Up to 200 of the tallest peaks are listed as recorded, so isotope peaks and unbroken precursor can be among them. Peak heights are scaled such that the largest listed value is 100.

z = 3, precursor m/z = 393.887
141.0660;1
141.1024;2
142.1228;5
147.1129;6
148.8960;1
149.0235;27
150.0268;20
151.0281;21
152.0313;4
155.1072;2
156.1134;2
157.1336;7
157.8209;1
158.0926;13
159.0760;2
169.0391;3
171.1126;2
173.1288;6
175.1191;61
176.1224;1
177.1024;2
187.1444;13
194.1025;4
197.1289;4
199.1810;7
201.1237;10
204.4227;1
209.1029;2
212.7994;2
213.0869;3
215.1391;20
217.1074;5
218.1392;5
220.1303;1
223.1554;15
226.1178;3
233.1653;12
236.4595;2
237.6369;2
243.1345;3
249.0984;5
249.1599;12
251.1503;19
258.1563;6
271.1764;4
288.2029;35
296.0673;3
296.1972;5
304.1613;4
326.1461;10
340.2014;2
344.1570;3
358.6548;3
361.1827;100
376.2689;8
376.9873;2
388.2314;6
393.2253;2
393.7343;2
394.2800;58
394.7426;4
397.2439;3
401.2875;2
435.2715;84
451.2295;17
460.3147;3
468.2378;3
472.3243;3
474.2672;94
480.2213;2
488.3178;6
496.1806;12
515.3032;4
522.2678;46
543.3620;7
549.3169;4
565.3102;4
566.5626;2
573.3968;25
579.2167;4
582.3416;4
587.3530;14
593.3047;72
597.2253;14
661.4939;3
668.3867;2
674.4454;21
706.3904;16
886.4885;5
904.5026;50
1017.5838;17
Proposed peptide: HLEAAALLGER
Probability: 0.99
Modifications: none; Monoisotopic mass: 1178.6408 Da; Matched intensity: 45%; Taxon: Mus musculus; Neutral mass: 1178.639 Da; Residues whose order the peaks leave open: H1-L2, E3-A4
Assignments: y3 = 361.1827 | y4 = 474.2672 | b6 = 593.3047 | y1 = 175.1191 | b5 = 522.2678 | int LE-CO = 215.1391 | b2 = 251.1503 | b4 = 451.2295 | b7 = 706.3904 | a2 = 223.1554 | y5 = 587.3530 | y1-NH3 = 158.0926 | y2 = 304.1613 | a6 = 565.3102 | int LE = 243.1345 | y3-NH3 = 344.1570 | b4(2+) = 226.1178 | y4(2+) = 237.6369 | int LG = 171.1126 | y1 13C = 176.1224

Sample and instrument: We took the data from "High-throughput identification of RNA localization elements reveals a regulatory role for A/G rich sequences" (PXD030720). This one is from Mus musculus. The sample: material: RNA pull-down eluate from differentiated neuronal cell lysate; extract: desthiobiotinylated RNA affinity purification. Digestion was done with trypsin. Acquisition instrument: Q Exactive HF. Note that fragments of known charge are reported as if singly charged.